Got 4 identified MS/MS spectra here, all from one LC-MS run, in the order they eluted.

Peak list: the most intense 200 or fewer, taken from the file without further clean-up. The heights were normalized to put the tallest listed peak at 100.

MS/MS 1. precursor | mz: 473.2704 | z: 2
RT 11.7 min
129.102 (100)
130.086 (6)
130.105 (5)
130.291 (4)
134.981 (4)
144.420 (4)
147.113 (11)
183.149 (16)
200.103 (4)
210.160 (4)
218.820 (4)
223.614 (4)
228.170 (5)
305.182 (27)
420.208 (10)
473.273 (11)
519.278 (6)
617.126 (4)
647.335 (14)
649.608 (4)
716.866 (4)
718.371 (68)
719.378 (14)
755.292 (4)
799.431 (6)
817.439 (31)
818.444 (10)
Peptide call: KVAGAVN(deam)GTK (firm, 99%)
Marked peaks:
129.102,y1-H2O
130.086,y1-NH3
130.105,y1-H2O isotope
147.113,y1
200.103,internal AGA
210.160,b2-H2O
228.170,b2
305.182,y3
420.208,y4
473.273,parent^2+
519.278,y5
647.335,y7
718.371,y8
719.378,y8 isotope
799.431,b9
817.439,y9
818.444,y9 isotope

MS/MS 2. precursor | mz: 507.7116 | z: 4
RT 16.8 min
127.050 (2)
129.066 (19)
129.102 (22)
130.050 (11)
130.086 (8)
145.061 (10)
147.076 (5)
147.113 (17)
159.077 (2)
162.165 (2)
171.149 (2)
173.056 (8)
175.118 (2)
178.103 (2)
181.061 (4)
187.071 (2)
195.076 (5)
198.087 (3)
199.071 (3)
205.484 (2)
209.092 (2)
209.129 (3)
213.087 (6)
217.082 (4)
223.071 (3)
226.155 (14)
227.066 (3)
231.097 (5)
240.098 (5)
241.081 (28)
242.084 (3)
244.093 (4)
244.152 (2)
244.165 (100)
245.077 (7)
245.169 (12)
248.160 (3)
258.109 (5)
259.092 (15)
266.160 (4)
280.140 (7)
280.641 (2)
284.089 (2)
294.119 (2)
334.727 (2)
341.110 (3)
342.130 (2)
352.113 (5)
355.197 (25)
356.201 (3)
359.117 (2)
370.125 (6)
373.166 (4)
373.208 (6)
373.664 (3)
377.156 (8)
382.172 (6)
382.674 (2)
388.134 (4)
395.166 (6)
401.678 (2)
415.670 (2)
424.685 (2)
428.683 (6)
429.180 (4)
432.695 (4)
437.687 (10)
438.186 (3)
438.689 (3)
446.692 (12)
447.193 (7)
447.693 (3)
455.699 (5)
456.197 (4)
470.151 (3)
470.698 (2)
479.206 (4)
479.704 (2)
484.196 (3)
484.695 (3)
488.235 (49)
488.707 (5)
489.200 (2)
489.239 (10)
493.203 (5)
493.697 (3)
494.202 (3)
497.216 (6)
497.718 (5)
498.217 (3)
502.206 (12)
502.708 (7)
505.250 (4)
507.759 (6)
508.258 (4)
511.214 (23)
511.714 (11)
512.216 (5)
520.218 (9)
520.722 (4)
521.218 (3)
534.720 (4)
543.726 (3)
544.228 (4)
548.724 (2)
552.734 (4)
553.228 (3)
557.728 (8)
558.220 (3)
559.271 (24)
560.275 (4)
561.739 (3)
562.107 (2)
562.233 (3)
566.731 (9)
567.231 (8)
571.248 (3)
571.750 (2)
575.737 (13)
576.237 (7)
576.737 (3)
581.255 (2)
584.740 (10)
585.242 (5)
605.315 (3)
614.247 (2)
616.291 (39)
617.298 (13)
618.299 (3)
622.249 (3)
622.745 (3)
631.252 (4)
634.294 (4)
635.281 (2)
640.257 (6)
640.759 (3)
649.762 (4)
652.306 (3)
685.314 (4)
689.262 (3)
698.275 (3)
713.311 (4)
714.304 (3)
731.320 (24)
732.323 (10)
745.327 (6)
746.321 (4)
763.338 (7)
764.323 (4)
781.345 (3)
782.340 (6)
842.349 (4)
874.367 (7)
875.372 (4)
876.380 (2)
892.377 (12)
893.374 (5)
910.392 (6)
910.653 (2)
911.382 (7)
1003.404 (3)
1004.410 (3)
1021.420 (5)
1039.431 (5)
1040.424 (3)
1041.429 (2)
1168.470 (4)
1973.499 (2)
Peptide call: EQHKEEEEEEN(deam)GADEPK (good, 90%)
Marked peaks:
129.066,internal GA
129.102,y1-H2O
130.086,y1-NH3
145.061,internal N(deam)G-CO
147.113,y1
159.077,internal AD-CO
173.056,internal N(deam)G
178.103,y3-H2O^2+
187.071,internal AD
198.087,b3^2+
217.082,internal EN(deam)-CO
226.155,y2-H2O
227.066,internal EN(deam)-H2O
231.097,internal EE-CO
240.098,b2-H2O
241.081,b2-NH3
242.084,b2-NH3 isotope
244.093,internal N(deam)GA
244.165,y2
245.077,internal EN(deam)
245.169,y2 isotope
258.109,b2
259.092,internal EE
266.160,internal HK
280.140,y5^2+
280.641,y5^2+ isotope
342.130,internal DEP
355.197,y3-H2O
356.201,y3-H2O isotope
359.117,internal N(deam)GAD
370.125,internal EEE-H2O
373.208,y3
377.156,b3-H2O
382.172,b6-H2O^2+
382.674,b6-H2O^2+ isotope
388.134,internal EEE
395.166,b3
446.692,b7-H2O^2+
447.193,b7-H2O^2+ isotope
447.693,b7-H2O^2+ 2nd isotope
455.699,b7^2+
456.197,b7^2+ isotope
488.235,y4
489.239,y4 isotope
505.250,b4-H2O
511.214,b8-H2O^2+
511.714,b8-H2O^2+ isotope
512.216,b8-H2O^2+ 2nd isotope
520.218,b8^2+
520.722,b8^2+ isotope
559.271,y5
560.275,y5 isotope
575.737,b9-H2O^2+
576.237,b9-H2O^2+ isotope
576.737,b9-H2O^2+ 2nd isotope
584.740,b9^2+
585.242,b9^2+ isotope
616.291,y6
617.298,y6 isotope
618.299,y6 2nd isotope
634.294,b5-H2O
635.281,b5-NH3
640.257,b10-H2O^2+
640.759,b10-H2O^2+ isotope
652.306,b5
713.311,y7-H2O
731.320,y7
732.323,y7 isotope
763.338,b6-H2O
764.323,b6-NH3
781.345,b6
842.349,y8-H2O
892.377,b7-H2O
893.374,b7-H2O isotope
910.392,b7
1021.420,b8-H2O
1039.431,b8
1168.470,b9

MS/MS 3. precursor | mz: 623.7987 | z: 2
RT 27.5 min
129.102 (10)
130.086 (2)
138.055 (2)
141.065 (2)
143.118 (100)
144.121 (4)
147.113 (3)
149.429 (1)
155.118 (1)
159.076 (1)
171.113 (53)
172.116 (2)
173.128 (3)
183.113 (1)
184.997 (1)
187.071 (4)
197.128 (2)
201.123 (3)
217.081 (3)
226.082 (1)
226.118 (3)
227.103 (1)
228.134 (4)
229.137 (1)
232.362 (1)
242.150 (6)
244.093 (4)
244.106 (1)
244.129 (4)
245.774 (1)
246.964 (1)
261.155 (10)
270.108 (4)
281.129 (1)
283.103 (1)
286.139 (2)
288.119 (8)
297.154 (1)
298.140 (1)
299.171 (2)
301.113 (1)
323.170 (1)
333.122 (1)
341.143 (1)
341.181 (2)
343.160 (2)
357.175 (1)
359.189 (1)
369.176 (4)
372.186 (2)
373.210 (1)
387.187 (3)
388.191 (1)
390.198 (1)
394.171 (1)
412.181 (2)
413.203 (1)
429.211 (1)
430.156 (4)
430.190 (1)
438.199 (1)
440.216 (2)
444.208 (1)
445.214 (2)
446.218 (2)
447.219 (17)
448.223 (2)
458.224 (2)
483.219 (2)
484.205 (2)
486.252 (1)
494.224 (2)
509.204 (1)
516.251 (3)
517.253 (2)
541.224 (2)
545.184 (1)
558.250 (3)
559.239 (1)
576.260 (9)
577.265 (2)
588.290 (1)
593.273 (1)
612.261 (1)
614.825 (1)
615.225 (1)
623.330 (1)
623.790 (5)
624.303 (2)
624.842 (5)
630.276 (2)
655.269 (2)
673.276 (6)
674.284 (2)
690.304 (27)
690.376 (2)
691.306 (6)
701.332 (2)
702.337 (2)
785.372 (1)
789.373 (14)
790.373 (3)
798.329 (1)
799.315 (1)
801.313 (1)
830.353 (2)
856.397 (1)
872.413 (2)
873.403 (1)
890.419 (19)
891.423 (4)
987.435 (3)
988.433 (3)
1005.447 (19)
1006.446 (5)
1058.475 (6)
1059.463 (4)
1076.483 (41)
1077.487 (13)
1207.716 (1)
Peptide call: AVADTVNEGENK (firm, 99%)
Marked peaks:
129.102,y1-H2O
130.086,y1-NH3
143.118,a2
144.121,a2 isotope
147.113,y1
159.076,internal AD-CO
171.113,b2
172.116,b2 isotope
173.128,internal TV-CO
183.113,internal TV-H2O
187.071,internal AD
201.123,internal TV
217.081,internal DT
226.082,internal NE-H2O
242.150,b3
244.093,internal NE
244.129,y2-NH3
261.155,y2
270.108,internal ADT-H2O
283.103,internal NEG-H2O
286.139,internal VAD
288.119,internal ADT
301.113,internal NEG
343.160,internal VNE
357.175,b4
372.186,y3-H2O
387.187,internal VADT
388.191,internal VADT isotope
390.198,y3
429.211,y4-H2O
430.156,internal NEGE
430.190,y4-NH3
440.216,b5-H2O
444.208,internal TVNE
447.219,y4
448.223,y4 isotope
458.224,b5
494.224,y9-H2O^2+
558.250,y5-H2O
559.239,y5-NH3
576.260,y5
577.265,y5 isotope
673.276,y6-NH3
674.284,y6-NH3 isotope
690.304,y6
691.306,y6 isotope
789.373,y7
790.373,y7 isotope
872.413,y8-H2O
890.419,y8
891.423,y8 isotope
987.435,y9-H2O
988.433,y9-H2O isotope
1005.447,y9
1006.446,y9 isotope
1058.475,y10-H2O
1059.463,y10-NH3
1076.483,y10
1077.487,y10 isotope

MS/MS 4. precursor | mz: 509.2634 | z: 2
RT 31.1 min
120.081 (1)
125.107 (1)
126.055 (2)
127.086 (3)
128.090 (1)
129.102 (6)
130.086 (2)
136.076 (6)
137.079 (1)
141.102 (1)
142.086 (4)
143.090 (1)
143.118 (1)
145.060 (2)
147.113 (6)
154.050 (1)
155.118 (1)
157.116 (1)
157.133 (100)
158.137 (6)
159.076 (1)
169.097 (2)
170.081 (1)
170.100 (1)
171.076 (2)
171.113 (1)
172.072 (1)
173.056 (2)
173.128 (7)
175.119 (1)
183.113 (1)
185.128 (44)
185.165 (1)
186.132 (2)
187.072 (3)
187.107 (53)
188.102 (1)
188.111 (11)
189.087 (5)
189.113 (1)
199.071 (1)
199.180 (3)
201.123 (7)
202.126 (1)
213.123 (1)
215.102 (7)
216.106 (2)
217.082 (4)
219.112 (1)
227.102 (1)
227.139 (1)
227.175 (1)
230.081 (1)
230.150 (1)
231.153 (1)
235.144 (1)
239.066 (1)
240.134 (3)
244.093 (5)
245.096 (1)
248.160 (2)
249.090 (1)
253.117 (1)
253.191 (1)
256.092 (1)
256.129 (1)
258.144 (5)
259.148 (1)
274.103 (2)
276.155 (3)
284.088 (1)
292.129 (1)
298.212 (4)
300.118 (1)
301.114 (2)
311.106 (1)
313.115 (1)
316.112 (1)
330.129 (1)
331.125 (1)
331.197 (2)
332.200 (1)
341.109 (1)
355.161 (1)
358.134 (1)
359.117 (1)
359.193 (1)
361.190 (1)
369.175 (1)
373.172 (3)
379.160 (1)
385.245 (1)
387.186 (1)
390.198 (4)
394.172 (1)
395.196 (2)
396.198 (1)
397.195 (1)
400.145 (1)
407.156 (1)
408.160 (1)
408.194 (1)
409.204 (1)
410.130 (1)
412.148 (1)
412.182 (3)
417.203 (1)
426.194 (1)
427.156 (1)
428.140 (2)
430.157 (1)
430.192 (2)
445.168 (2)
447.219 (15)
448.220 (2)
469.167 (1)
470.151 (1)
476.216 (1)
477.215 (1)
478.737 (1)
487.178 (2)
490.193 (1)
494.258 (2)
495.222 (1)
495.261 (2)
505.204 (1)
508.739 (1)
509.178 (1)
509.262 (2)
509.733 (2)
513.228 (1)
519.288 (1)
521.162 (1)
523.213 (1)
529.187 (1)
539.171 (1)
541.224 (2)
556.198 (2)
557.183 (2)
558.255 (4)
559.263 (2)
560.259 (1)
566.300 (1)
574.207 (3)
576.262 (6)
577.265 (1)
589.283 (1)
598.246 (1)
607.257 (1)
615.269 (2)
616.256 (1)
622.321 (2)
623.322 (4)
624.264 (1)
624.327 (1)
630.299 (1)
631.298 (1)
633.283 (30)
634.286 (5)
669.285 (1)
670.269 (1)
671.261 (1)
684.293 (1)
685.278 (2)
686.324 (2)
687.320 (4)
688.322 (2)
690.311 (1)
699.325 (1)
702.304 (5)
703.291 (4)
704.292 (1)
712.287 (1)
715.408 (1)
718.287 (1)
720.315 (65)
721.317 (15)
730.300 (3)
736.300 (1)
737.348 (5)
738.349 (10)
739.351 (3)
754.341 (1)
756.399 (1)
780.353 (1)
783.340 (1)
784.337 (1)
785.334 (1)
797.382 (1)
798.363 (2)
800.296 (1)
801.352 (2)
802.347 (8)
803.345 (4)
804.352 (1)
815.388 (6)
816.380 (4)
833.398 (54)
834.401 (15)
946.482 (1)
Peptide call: AILSGEGNEK (firm, 99%)
Marked peaks:
129.102,y1-H2O
130.086,y1-NH3
145.060,internal SG
147.113,y1
157.133,a2
158.137,a2 isotope
159.076,internal GE-CO
172.072,internal GN
173.128,internal LS-CO
183.113,internal LS-H2O
185.128,b2
186.132,b2 isotope
187.072,internal GE
199.180,internal IL-CO
201.123,internal LS
202.126,internal LS isotope
227.175,internal IL
244.093,internal NE
245.096,internal NE isotope
256.092,internal SGE-H2O
258.144,y2-H2O
259.148,y2-H2O isotope
274.103,internal SGE
276.155,y2
298.212,b3
301.114,internal EGN
331.125,internal SGEG
358.134,internal GEGN
373.172,y3-NH3
385.245,b4
387.186,internal LSGE
390.198,y3
408.194,y8-H2O^2+
417.203,y8^2+
430.157,internal EGNE
430.192,y4-NH3
447.219,y4
448.220,y4 isotope
509.262,parent^2+
558.255,y5-H2O
559.263,y5-H2O isotope
576.262,y5
577.265,y5 isotope
615.269,y6-H2O
616.256,y6-NH3
633.283,y6
634.286,y6 isotope
702.304,y7-H2O
703.291,y7-NH3
704.292,y7-NH3 isotope
720.315,y7
721.317,y7 isotope
815.388,y8-H2O
816.380,y8-NH3
833.398,y8
834.401,y8 isotope
946.482,y9

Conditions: Species sampled: Marchantia polymorpha. Proteolysis was carried out with trypsin. Note that the data were acquired on Orbitrap Exploris 480 with HCD fragmentation.